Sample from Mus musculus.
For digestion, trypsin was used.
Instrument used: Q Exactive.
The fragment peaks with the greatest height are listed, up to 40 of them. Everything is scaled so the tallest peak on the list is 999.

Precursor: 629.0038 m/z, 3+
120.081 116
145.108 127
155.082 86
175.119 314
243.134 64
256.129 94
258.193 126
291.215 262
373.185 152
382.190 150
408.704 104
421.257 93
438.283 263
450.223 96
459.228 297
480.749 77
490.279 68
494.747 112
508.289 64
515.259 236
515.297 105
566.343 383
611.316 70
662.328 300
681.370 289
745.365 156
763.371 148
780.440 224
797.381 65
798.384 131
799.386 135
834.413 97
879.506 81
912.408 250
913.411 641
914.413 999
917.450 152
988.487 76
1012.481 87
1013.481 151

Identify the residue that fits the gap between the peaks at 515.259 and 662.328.
Observed difference: 147.069. Matching residue: phenylalanine (F). Residue mass: 147.068.

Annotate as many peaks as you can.
291.22 is y1, 438.28 is y2, 566.34 is y4, 681.37 is y5, 780.44 is y6, 879.51 is y7, 515.26 is b4, 662.33 is b5, 763.37 is b6, 834.41 is b7, 421.26 is y2-NH3, 745.37 is b6-H2O, 917.45 is b8-H2O, 988.49 is b9-H2O, 120.08 is imm. F, 145.11 is whole tag

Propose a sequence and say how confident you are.
(+144.10)-SAPDFTATAVVDGAFK(+144.10)
Confidence: 0.99

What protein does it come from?
Peroxiredoxin-2 (Prdx2, Q61171), residues 11 to 26.

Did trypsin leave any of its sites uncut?
Missed cleavages: none.

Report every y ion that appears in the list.
y1, y2, y4, y5, y6 and y7.